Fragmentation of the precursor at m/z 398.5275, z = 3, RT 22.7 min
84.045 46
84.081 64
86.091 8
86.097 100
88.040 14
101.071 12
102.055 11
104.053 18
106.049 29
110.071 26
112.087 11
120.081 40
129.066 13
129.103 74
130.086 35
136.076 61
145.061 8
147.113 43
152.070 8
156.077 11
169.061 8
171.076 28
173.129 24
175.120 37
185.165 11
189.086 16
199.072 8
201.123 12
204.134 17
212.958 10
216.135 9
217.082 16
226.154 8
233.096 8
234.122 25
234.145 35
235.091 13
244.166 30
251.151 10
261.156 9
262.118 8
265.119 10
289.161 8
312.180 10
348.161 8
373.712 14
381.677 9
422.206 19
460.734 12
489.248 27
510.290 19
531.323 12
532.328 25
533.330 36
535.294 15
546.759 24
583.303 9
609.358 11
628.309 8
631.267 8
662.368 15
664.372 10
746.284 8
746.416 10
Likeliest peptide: TDGC[Propionamide]HVYLSK
Estimated confidence: fairly confident, 90%
Elemental formula: C51H80N14O17S
Monoisotopic mass: 1192.5547 Da
Error: +5.0 ppm
Bonds covered: 8 of 9
Source protein: Adenylyl cyclase-associated protein 1 (CAP1, Q3SYV4)
Location: 410-419
Precursor neutral mass: 1192.561 Da
Order taken from the database: Y7-L8
Annotated peaks:
  86.097 imm L/I
  129.103 y1-18
  84.081 imm K-17
  136.076 imm Y
  147.113 y1
  234.145 y2
  130.086 y1-17
  489.248 y8^2
  110.071 imm H
  546.759 y9^2
  510.290 y4
  217.082 b2
  189.086 a2
  373.712 y6^2
  88.040 imm D
  460.734 y7^2
  609.358 y5
  746.416 y6
  216.135 y2-18
  199.072 b2-18

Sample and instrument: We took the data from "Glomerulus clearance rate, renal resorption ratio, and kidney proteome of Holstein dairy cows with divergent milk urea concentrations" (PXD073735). The sample was prepared from Bos taurus. Sample details: strain: German Holstein; material: kidney cortex and medulla; medium: total mixed ration, 15% crude protein. Enzyme: trypsin. Acquisition instrument: Q Exactive HF.